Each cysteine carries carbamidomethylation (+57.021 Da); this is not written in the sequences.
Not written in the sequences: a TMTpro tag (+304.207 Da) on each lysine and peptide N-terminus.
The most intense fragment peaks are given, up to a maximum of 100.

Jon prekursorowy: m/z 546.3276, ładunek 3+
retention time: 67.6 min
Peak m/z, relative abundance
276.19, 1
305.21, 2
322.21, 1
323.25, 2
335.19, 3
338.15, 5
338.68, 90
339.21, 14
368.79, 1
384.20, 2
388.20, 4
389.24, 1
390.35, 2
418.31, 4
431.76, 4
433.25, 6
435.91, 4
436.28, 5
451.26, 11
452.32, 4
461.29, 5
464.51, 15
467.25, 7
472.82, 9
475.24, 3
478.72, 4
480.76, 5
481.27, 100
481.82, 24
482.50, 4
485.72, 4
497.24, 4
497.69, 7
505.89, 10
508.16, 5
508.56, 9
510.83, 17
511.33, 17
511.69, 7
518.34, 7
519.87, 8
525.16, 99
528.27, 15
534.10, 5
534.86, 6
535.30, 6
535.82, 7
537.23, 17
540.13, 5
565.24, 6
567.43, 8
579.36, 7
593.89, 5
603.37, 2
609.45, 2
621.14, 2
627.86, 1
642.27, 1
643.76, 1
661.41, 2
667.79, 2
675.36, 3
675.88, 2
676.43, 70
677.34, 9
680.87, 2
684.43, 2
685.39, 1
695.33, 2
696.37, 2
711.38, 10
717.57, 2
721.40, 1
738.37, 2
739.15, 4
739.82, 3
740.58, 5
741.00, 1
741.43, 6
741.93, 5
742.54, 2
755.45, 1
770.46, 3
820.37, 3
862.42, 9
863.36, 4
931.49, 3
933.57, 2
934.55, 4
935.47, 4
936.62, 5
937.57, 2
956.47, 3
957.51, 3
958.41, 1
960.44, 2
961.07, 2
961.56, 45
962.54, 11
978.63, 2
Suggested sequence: IGWSNVPAGK [99%]
Modified residues: only the fixed ones | Elemental formula: C63[13C]14H123N15[15N]4O19 | Share of listed intensity explained: 43% | Organism: Streptomyces formicae | Precursor neutral mass: 1635.961 Da | Residues whose order the peaks leave open: S4-N5
Fragment ions: y4^2+ (338.68); b1 (418.31); y1 (451.26); y1 iso1 (452.32); b2 (475.24); b6^2+ (481.27); y2 (508.56); y3 (579.36); b3 (661.41); y4 (676.43); y4 iso1 (677.34); b5 (862.42); b5 iso1 (863.36); b6 (961.56); b6 iso1 (962.54)

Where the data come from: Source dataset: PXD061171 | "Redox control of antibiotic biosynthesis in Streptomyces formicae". organism=Streptomyces formicae. Sample details: material: whole-cell biomass; medium: SFM agar; time: 5 days growth. The peptides come from proteins digested with trypsin. MS/MS on Orbitrap Eclipse, fragmentation by CID. Fragments were measured at unit resolution, so match them within 0.5 m/z.